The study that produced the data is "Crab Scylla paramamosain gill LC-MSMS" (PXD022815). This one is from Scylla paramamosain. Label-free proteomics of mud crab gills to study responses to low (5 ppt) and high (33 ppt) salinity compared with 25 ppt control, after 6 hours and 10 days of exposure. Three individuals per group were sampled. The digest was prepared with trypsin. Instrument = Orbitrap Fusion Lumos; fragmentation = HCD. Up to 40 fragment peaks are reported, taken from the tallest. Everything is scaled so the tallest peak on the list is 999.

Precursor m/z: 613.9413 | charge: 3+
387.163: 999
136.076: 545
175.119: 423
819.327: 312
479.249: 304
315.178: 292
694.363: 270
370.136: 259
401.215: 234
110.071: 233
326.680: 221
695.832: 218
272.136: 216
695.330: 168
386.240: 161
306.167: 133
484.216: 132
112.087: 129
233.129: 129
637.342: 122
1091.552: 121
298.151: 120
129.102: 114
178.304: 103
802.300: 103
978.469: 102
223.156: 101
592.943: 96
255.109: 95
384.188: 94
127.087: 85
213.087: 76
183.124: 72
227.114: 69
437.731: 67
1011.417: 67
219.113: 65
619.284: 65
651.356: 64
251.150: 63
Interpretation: RDDPYGDM(ox)YGPRPER
How sure: firm, 99%
PTMs: oxidation on M8; Formula: C77H114N24O27S; Error: +0.8 ppm; Share of listed intensity explained: 56%; Protein match: RRM domain-containing protein (O3P69_016372, A0AAW0TDX0); Protein positions: 219-233; Organism: Scylla paramamosain; Measured neutral mass: 1838.802 Da; Residues whose order the peaks leave open: R1-D2, Y5-D7, Y9-R12, P13-E14
Fragment assignments: 112.087 is imm R-NH3; 136.076 is imm Y; 175.119 is y1; 213.087 is int(DP); 255.109 is b2-NH3; 272.136 is b2; 370.136 is b3-NH3; 384.188 is y3-NH3; 387.163 is b3; 401.215 is y3; 437.731 is y7++; 484.216 is b4; 637.342 is y5-NH3; 694.363 is y6-NH3; 802.300 is b7-NH3; 819.327 is b7